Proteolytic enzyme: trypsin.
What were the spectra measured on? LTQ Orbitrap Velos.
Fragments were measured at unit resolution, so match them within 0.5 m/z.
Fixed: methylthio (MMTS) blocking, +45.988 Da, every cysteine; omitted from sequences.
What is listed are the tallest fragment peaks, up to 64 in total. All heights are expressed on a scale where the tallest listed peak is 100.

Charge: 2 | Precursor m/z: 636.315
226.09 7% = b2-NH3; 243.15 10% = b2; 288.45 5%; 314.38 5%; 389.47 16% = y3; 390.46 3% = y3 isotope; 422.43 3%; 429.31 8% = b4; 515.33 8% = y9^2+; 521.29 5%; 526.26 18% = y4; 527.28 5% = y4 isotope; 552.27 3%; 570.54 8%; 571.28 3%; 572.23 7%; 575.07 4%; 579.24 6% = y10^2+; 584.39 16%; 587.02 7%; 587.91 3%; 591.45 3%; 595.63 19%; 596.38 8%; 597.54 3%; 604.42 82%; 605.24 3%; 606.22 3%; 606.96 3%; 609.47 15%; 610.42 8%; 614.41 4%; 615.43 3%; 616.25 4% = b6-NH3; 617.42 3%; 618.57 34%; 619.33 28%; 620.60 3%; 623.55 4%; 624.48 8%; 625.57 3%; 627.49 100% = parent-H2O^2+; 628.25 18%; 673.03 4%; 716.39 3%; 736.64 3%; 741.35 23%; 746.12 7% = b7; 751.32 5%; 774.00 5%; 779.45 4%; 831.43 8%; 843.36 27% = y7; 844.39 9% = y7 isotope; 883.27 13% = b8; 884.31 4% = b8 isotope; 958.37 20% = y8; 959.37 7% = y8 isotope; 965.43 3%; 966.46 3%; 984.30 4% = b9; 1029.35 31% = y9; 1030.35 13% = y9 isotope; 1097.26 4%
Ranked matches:
1. NQADGM[+15.9949]IHTIR (90%)
Mods: oxidation on M6
Calculated monoisotopic mass: 1270.6088 Da
Share of listed intensity explained: 45%
Measured neutral mass: 1270.615 Da
Order taken from the database: G5-I7, I10-R11